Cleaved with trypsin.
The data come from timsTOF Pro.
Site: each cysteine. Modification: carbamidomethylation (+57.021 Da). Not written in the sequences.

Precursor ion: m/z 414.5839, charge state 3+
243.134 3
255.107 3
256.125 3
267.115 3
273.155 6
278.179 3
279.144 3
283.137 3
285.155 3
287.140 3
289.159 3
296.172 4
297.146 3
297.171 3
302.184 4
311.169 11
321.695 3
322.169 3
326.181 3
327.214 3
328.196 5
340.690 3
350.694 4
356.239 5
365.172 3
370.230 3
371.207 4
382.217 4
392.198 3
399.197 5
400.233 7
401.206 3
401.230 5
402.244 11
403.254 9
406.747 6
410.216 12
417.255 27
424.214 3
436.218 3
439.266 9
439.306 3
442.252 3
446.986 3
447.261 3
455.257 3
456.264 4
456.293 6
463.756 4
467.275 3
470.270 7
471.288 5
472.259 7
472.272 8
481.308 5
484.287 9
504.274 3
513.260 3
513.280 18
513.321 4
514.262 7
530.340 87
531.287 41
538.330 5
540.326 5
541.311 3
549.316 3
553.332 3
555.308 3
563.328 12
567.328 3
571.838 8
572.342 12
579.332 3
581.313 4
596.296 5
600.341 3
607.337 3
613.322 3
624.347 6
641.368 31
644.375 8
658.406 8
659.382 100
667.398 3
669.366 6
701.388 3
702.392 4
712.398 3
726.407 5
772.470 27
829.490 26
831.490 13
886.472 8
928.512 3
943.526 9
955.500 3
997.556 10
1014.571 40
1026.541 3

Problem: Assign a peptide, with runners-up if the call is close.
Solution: VKANGIELNRK, 0.99

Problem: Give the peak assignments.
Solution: 243.134 int. IE | 285.155 int. NGI | 400.233 y(3)-NH3 | 417.255 y(3) | 463.756 y(8)-NH3++ | 470.270 b(5) | 472.272 y(8)++ | 513.280 int. ELNR | 513.321 y(4)-NH3 | 530.340 y(4) | 563.328 y(10)-NH3++ | 571.838 y(10)++ | 641.368 y(5)-H2O | 659.382 y(5) | 712.398 b(7) | 772.470 y(6) | 829.490 y(7) | 943.526 y(8) | 997.556 y(9)-NH3 | 1014.571 y(9)

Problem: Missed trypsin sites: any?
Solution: Yes; the enzyme missed 2, after K2 and R10.